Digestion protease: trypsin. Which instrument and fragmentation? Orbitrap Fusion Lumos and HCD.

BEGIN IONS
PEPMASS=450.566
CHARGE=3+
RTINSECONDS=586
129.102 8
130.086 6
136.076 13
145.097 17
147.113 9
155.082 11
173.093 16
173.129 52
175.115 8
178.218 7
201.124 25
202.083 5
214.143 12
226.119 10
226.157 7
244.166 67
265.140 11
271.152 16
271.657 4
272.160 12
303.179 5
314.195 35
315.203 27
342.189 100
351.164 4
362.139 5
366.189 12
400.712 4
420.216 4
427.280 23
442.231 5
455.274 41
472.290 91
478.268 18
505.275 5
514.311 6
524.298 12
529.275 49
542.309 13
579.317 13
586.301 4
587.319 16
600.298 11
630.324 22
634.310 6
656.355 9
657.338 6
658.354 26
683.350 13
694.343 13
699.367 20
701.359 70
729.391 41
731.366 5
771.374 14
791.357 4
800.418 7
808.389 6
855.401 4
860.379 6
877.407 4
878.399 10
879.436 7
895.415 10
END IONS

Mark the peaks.
y1-H2O+ (129.102), y1-NH3+ (130.086), immonium Y (136.076), y1+ (147.113), internal IS-CO (173.129), internal IS (201.124), internal SN (202.083), y2-H2O+ (226.157), y2+ (244.166), b2+ (271.152), b5++ (271.657), internal AIS (272.160), a3+ (314.195), y3+ (315.203), b3+ (342.189), a4+ (427.280), b4+ (455.274), y4+ (478.268), a5+ (514.311), b5-H2O+ (524.298), b5+ (542.309), y5+ (579.317), b6+ (656.355), y6+ (694.343), b7+ (771.374), y7-NH3+ (791.357), y7+ (808.389), b8-NH3+ (855.401), y8-H2O+ (877.407), y8-NH3+ (878.399), y8+ (895.415)

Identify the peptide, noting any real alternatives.
- RNAISNDTYAPK, probability 99%

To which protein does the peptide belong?
Uncharacterized protein (I4F81_004135, A0ACC3BV56, Pyropia yezoensis), residues 38 to 49.

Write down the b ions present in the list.
b2, b3, b4, b5, b6 and b7.

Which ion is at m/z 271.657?
m/z 271.657 is assigned as b5++, that is, the first 5 residues (RNAIS), charge 2+.